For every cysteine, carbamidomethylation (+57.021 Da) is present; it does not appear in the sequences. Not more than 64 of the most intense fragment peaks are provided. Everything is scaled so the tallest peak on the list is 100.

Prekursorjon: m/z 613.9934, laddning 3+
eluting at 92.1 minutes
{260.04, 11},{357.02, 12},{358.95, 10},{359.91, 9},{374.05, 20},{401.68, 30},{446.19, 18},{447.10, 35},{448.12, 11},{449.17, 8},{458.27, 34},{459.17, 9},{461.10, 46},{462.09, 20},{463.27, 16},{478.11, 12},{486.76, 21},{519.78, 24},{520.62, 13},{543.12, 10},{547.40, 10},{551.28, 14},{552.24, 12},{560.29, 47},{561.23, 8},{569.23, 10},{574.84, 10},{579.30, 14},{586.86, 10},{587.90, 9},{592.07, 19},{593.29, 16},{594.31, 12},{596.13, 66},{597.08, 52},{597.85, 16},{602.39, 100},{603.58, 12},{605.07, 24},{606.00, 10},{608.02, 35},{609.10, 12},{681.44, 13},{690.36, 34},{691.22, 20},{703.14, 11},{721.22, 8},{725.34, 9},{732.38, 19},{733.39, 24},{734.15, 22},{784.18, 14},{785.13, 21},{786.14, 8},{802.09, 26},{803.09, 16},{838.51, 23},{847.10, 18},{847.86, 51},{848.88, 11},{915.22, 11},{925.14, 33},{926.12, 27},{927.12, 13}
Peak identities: 560.29 b10^2+, 461.10 y4, 458.27 b8^2+, 690.36 b12^2+, 925.14 y8, 802.09 b7, 519.78 y9^2+, 785.13 b7-NH3, 486.76 b9^2+, 374.05 y3, 732.38 y13^2+, 803.09 b7 iso1, 784.18 b7-H2O, 703.14 b6 or y6-H2O, 915.22 b8, 260.04 y2, 358.95 b3-H2O, 569.23 y10^2+, 721.22 y6, 786.14 b7-NH3 iso1
Assignment: QFTPTQVLGM(+15.99)LFSNLK
Estimated confidence: 99%
Molecular formula: C84H134N20O24S
Calculated monoisotopic mass: 1838.9601 Da
Explained intensity: 32%
Cleavages seen: 9 of 15
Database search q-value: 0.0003
Neutral mass: 1838.958 Da

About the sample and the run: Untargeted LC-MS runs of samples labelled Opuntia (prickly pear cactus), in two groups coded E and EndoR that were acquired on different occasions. Protease: trypsin. Precursor fragmentation: CID. Fragments were measured at unit resolution, so match them within 0.5 m/z.